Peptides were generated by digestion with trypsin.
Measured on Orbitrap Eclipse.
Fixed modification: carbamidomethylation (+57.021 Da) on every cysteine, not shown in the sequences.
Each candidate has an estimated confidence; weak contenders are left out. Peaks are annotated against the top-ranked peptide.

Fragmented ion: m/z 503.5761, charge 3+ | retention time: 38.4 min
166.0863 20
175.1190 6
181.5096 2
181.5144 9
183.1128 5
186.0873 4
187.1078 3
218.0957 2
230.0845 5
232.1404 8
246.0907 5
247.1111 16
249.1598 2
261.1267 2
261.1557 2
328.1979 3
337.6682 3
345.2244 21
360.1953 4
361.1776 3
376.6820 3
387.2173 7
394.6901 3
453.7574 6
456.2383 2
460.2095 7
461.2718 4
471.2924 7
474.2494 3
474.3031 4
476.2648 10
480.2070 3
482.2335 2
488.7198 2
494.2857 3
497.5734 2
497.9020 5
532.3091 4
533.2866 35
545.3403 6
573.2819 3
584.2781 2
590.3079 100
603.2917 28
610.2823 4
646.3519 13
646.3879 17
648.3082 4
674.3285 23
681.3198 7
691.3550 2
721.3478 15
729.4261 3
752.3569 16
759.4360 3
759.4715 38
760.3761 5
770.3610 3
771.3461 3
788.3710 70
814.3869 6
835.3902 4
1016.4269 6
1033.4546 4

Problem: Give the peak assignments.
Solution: 175.1190 [y1 +R]; 232.1404 [y2 +G]; 345.2244 [y3 +L]; 476.2648 [y4 +M]; 533.2866 [y5 +G]; 590.3079 [y6 +G]; 721.3478 [y7 +M]; 361.1776 [y7++]; 835.3902 [y8 +N]; 387.2173 [b3 +RVM]; 474.2494 [b4 +S]; 603.2917 [b5 +E]; 674.3285 [b6 +A]; 337.6682 [b6++]; 788.3710 [b7 +N]; 394.6901 [b7++]; 460.2095 [b8++ +M]; 488.7198 [b9++ +G]; 1033.4546 [b10 +G]; 328.1979 [y3-NH3]; 573.2819 [y6-NH3]; 456.2383 [b4-H2O]; 770.3610 [b7-H2O]; 771.3461 [b7-NH3]; 480.2070 [b9-NH3++]; 1016.4269 [b10-NH3]; 760.3761 [a7]; 497.5734 [precursor-H2O+++]; 497.9020 [precursor-NH3+++]; 186.0873 [AN internal]; 218.0957 [NM-CO internal]; 246.0907 [NM internal]

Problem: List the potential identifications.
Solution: RVMSEANMGGMLGR
Assignment confidence: almost certain, 99%
Lower-ranked matches: none in contention

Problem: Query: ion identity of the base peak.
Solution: The signal at m/z 590.3079 is annotated y6: the last 6 residues (GGMLGR), charge 1+.

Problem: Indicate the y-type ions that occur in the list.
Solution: y1, y2, y3, y4, y5, y6, y7 and y8.

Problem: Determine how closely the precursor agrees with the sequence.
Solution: Compared with the calculated m/z (503.5759), the error amounts to +0.5 ppm.